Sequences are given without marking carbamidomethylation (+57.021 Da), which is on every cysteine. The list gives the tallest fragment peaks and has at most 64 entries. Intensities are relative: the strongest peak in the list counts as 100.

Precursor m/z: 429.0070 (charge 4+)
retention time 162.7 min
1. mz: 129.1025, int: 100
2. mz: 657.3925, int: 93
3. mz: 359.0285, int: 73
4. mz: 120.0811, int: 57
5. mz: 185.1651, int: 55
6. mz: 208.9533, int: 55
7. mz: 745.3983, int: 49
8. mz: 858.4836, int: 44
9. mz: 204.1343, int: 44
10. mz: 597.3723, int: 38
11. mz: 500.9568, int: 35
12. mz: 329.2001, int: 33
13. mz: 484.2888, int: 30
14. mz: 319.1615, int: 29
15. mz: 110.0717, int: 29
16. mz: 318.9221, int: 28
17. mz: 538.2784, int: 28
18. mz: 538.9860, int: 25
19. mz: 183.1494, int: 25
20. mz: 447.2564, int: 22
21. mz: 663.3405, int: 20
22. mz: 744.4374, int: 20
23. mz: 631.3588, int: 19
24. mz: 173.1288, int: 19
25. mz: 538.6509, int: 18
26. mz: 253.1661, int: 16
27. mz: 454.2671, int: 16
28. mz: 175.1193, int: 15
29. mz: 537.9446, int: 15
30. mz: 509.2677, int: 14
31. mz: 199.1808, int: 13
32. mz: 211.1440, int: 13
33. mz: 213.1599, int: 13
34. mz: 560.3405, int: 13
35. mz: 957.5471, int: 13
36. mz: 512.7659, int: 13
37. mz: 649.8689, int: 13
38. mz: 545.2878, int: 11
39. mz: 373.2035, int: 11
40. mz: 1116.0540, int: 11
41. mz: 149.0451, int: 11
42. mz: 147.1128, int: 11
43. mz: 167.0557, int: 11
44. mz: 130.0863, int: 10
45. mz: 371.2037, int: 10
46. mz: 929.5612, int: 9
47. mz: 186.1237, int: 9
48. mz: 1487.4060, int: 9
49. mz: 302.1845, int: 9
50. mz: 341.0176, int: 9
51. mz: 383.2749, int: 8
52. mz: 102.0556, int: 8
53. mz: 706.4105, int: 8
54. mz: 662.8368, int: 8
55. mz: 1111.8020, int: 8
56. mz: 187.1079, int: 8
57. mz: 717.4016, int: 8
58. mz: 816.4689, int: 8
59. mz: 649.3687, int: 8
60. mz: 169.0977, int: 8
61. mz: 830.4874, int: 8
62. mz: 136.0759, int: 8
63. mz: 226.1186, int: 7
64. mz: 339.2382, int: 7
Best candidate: VLIRVDFNVPLKDGK
How sure: almost certain
Mods: none
Elemental formula: C79H133N21O21
Calculated mass: 1711.9985 Da
Mass error: +0.2 ppm
Explained intensity: 48%
Bond coverage: 9 of 14
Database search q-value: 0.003
Residues whose order the peaks leave open: I3-N8
Peak assignments:
immonium F 120.0811
y(1)-H2O 129.1025
y(1)-NH3 130.0863
y(1) 147.1128
a(2) 185.1651
y(2)-H2O 186.1237
y(2)-NH3 187.1079
y(2) 204.1343
b(2) 213.1599
y(3) 319.1615
y(6)²⁺ 329.2001
internal PLK 339.2382
internal RVD 371.2037
internal LIR 383.2749
y(4) 447.2564
internal PLKD 454.2671
internal IRVD 484.2888
y(13)³⁺ 500.9568
y(14)³⁺ 538.6509
y(14)³⁺ M+1 538.9860
y(5) 560.3405
y(6) 657.3925
a(8) 929.5612
b(8) 957.5471

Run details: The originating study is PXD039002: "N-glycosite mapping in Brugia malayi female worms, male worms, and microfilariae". organism=Brugia malayi. Sample conditions: material: whole worms; time: adult male; treatment: PNGase F deglycosylation in 18O water; extract: total tryptic peptides (no enrichment). The sample was digested using trypsin. The mass spectrometer used for acquisition was Q Exactive.